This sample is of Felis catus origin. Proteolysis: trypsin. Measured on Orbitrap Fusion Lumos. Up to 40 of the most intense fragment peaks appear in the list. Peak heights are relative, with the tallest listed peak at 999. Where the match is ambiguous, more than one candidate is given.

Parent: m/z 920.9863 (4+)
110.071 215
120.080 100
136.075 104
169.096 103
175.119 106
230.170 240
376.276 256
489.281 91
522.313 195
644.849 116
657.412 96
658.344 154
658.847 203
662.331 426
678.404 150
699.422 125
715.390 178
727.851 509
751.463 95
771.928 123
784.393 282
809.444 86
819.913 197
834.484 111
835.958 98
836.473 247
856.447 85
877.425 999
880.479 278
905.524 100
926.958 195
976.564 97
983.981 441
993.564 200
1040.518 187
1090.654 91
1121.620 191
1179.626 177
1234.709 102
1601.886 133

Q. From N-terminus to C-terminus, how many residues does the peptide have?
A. Residues: 31.

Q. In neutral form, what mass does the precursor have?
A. (m/z − 1.00728) × 4 = 3679.916 Da.

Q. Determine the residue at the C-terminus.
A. R (arginine).

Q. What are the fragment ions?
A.
175.12  y1
522.31  y4
678.40  y6
809.44  y7
880.48  y8
993.56  y9
1121.62  y10
1234.71  y11
1601.89  y15
699.42  b4
662.33  b9^2+
727.85  b10^2+
784.39  b11^2+
819.91  b12^2+
877.43  b13^2+
926.96  b14^2+
983.98  b15^2+
1040.52  b16^2+
169.10  int PA
110.07  imm(H)
230.17  tag ion

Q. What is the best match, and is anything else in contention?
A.
* (tmt)-LQVEHPC(cam)TEMIADVNLPAAQLQIAMGVPLHR | 0.99

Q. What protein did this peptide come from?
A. acetyl-CoA carboxylase (ACACB, A0ABI8AE72), residues 583 to 613.